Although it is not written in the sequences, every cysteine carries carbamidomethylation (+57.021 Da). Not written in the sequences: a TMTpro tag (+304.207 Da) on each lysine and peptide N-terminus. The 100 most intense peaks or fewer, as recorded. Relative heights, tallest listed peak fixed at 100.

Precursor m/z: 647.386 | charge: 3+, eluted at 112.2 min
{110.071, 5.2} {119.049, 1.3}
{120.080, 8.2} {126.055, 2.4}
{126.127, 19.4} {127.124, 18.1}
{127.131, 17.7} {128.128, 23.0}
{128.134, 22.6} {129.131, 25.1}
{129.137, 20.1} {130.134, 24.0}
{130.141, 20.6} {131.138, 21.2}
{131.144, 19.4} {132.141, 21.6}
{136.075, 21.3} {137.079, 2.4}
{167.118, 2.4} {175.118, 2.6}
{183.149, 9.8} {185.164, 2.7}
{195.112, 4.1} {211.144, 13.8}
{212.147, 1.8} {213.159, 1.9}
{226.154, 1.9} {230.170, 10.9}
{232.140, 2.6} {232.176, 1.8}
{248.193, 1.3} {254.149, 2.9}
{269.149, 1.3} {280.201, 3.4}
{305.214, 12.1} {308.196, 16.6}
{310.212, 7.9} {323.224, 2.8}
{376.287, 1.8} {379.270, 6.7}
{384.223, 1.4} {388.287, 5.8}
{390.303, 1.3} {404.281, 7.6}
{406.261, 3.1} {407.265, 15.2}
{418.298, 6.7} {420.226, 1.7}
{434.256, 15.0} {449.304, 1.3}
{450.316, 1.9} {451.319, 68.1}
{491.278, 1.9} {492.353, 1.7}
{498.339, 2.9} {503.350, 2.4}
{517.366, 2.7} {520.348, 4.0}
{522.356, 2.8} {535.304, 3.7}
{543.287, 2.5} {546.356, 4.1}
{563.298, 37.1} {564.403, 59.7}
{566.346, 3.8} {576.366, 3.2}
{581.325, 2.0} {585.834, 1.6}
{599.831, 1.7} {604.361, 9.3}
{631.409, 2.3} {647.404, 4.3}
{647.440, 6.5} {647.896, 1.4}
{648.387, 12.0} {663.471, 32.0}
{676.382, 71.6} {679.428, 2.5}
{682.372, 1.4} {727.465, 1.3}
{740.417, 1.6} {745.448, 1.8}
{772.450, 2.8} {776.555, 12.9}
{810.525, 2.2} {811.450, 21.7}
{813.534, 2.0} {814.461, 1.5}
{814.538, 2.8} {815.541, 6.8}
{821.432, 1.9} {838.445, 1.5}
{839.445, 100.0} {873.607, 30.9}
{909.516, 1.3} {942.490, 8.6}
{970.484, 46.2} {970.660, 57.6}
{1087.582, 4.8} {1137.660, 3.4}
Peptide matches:
1. EELYMPPLVIK: near certain, 99%
Elemental formula: C79[13C]14H152N14[15N]4O23S; Calculated monoisotopic mass: 1939.1350 Da; Protein: Myoferlin (Myof, Q69ZN7); Taxon: Mus musculus; Measured neutral mass: 1939.136 Da; Stretches of unproven order: none
Fragment annotation:
ion	m/z
b_4	839.445
b_3	676.382
y_1	451.319
y_2	564.403
y_6	970.660
b_5	970.484
b_2	563.298
y_3	663.471
y_5	873.607
reporter ion	129.131
reporter ion	130.134
reporter ion	128.128
reporter ion	128.134
a_4	811.450
reporter ion	132.141
Imm-Y	136.075
reporter ion	131.138
reporter ion	130.141
reporter ion	129.137
reporter ion	131.144
reporter ion	126.127
reporter ion	127.124
reporter ion	127.131
int PPL	308.196
int PPLV	407.265
b_1	434.256
int PL	211.144
y_4	776.555
cleaved tag	305.214
int PL-CO	183.149
a_5	942.490
int PLV	310.212
int PP	195.112
int PPLVI	520.348
a_2	535.304
a_1	406.261
int LV-CO	185.164
int PP-CO	167.118
Imm-Y 13C	137.079
b_4-H2O	821.432
int LV	213.159
int PL 13C	212.147

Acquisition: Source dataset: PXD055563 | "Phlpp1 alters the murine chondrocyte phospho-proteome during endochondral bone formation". Organism of origin: Mus musculus. Conditions of this sample: material: chondrocytes; extract: total protein (unenriched); fraction: 10. enzyme=trypsin. Instrument | Orbitrap Fusion Lumos.